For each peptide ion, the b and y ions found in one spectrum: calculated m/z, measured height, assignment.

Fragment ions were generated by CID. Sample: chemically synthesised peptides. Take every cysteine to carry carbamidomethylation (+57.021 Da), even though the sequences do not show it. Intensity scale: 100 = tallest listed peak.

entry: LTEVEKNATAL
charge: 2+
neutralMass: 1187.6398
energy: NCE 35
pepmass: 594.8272
mzs: [203.1390, 215.1390, 304.1867, 344.1816, 443.2500, 487.7613, 489.2667, 493.7613, 529.2798, 538.2852, 572.2926, 617.3617, 700.3876, 746.4043, 814.4305, 845.4727, 885.4677, 974.5153, 986.5153, 1057.5524]
intensities: [6, 3, 3, 4, 9, 3, 2, 13, 100, 6, 15, 8, 2, 16, 2, 9, 8, 11, 21, 6]
assignment: ["y2", "b2", "y3", "b3", "b4", "y9++", "y5", "b9++", "b10++", "y10++", "b5", "y6", "b6", "y7", "b7", "y8", "b8", "y9", "b9", "b10"]

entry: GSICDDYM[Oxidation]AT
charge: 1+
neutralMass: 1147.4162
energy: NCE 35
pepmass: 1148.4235
mzs: [501.2014, 533.2025, 616.2283, 648.2294, 731.2552, 811.2927, 891.2859, 958.3281, 1004.3699, 1029.3652]
intensities: [2, 4, 2, 7, 2, 29, 18, 44, 13, 100]
assignment: ["y4", "b5", "y5", "b6", "y6", "b7", "y7", "b8", "y8", "b9"]

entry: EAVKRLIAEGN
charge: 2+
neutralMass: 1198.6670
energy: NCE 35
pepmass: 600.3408
mzs: [190.0822, 201.0870, 319.1248, 390.1619, 405.7634, 441.2820, 450.7667, 500.3009, 503.2460, 505.8033, 534.3140, 535.8195, 584.3515, 697.4355, 772.4312, 810.5196, 881.5567, 900.5261, 1010.5993, 1067.6207]
intensities: [14, 14, 14, 21, 7, 7, 29, 36, 21, 64, 100, 50, 14, 14, 29, 100, 36, 21, 14, 7]
assignment: ["y2", "b2", "y3", "y4", "b7++", "b8++", "y8++", "y9++", "y5", "b9++", "b10++", "y10++", "b5", "b6", "y7", "b7", "b8", "y8", "b9", "b10"]

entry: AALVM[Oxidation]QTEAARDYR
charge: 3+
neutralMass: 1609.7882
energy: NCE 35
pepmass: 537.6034
mzs: [175.1190, 256.1656, 338.1823, 355.2340, 376.1959, 440.7172, 453.2092, 491.2411, 502.2694, 555.2703, 628.7880, 630.3279, 637.3139, 678.3223, 680.3475, 731.3756, 734.8643, 770.3828]
intensities: [1, 19, 42, 10, 4, 2, 16, 16, 6, 12, 100, 16, 36, 93, 2, 2, 63, 1]
assignment: ["y1", "b3", "y2", "b4", "y6++", "y7++", "y3", "y8++", "b5", "y9++", "y10++", "b6", "b12++", "y11++", "y5", "b7", "y12++", "y13++"]

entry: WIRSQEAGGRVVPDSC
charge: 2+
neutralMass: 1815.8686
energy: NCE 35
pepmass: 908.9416
mzs: [478.1602, 571.2967, 620.8309, 670.3651, 759.3599, 776.4050, 800.4050, 819.9210, 871.4421, 946.4411, 1017.4782, 1361.6115]
intensities: [3, 3, 1, 5, 3, 100, 6, 3, 1, 1, 6, 3]
assignment: ["y4", "b10++", "b11++", "b12++", "y14++", "b14++", "b6", "b15++", "b7", "y9", "y10", "y13"]

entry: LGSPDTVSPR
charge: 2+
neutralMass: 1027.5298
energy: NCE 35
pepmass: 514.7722
mzs: [171.1128, 258.1448, 272.1717, 355.1976, 359.2037, 386.2034, 429.7194, 458.2722, 470.2245, 559.3198, 571.2722, 670.3406, 674.3468, 757.3727, 771.3995, 858.4316, 915.4531]
intensities: [6, 20, 10, 2, 54, 100, 90, 18, 4, 34, 4, 12, 10, 4, 74, 10, 12]
assignment: ["b2", "b3", "y2", "b4", "y3", "y7++", "y8++", "y4", "b5", "y5", "b6", "b7", "y6", "b8", "y7", "y8", "y9"]